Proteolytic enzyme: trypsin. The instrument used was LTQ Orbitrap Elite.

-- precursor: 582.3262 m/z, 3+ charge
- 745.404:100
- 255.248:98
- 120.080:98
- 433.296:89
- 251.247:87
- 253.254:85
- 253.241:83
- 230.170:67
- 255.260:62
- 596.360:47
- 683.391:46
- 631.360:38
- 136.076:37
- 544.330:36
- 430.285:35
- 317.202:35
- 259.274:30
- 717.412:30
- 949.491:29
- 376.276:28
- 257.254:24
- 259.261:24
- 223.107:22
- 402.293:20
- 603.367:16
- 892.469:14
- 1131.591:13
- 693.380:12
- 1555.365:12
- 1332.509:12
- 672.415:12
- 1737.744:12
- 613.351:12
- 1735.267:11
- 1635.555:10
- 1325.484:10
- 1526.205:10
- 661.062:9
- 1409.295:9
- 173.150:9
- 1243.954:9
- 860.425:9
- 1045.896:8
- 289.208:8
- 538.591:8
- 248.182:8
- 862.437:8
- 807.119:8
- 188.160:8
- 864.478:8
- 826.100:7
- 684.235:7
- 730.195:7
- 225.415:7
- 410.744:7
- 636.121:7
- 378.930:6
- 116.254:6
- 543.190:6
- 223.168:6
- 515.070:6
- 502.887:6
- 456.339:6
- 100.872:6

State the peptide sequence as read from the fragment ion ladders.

The 3+ precursor at m/z 582.3262 corresponds to a neutral mass of 1743.957 Da.

y series (read from the C-terminus; start 19.018, water plus a proton):
y1 376.276: +357.258 = K(+229.16)
y2 433.296: +57.020 = G
y3 596.360: +163.064 = Y
y4 683.391: +87.031 = S
From the final y ion to the whole peptide (MH+): 1061.57 = a stretch that the mass alone does not identify

Starting from a proton (1.007), the b series reads from the N-terminus:
b1 317.202: +316.195 = S with the terminal +229.16
b2 430.285: +113.083 = L/I
b3 544.330: +114.045 = N
b4 631.360: +87.030 = S
b5 745.404: +114.044 = N
b6 892.469: +147.065 = F
b7 949.491: +57.022 = G

Across the two ladders, b 949.491 to the complement of y 683.391: 113.09 = L/I

The match is (tmt)-SINSNFGLSYGK(tmt) (calculated mass 1743.956 Da). The ladders do not distinguish L from I.

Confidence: 0.99
Peaks accounted for: 120.080 is imm. F; 136.076 is imm. Y; 230.170 is intact tag; 289.208 is a1+; 317.202 is b1+; 376.276 is y1+; 402.293 is a2+; 430.285 is b2+; 433.296 is y2+; 544.330 is b3+; 596.360 is y3+; 603.367 is a4+; 613.351 is b4-H2O+; 631.360 is b4+; 683.391 is y4+; 717.412 is a5+; 745.404 is b5+; 864.478 is a6+; 892.469 is b6+; 949.491 is b7+; 1131.591 is b9-H2O+